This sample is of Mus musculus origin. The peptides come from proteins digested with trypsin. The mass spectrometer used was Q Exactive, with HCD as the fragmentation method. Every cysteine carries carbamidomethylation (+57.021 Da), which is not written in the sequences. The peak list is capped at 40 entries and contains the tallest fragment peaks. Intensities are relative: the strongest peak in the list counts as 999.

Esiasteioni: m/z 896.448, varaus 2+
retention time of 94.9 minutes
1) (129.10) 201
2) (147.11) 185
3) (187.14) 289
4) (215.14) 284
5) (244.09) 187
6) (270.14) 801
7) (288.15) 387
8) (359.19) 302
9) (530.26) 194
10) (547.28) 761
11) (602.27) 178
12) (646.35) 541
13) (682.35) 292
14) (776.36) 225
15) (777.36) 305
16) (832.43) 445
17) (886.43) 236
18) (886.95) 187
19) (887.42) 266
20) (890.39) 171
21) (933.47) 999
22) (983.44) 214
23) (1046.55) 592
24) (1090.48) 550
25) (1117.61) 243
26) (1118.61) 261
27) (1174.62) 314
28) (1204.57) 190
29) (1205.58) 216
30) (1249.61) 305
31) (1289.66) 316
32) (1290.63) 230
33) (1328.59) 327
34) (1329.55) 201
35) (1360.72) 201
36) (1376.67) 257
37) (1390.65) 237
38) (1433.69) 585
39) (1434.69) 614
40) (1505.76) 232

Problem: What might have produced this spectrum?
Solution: SSLAGSDGALTWVNNATK
Posterior probability: 0.99

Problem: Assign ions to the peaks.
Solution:
* 933.47 = y8
* 270.14 = b3-18
* 547.28 = y5
* 1434.69 = y14 isotope
* 1046.55 = y9
* 1433.69 = y14
* 646.35 = y6
* 832.43 = y7
* 288.15 = b3
* 1289.66 = y12
* 1174.62 = y11
* 359.19 = b4
* 187.14 = LT-28 internal
* 215.14 = LT internal
* 1118.61 = y10 isotope
* 1376.67 = y13
* 1117.61 = y10
* 129.10 = y1-18
* 530.26 = y5-17
* 244.09 = DGA internal
* 147.11 = y1

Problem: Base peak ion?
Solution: m/z 933.47 corresponds to y8, i.e. the last 8 residues (TWVNNATK), charge 1+.

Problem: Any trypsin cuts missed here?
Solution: None were missed.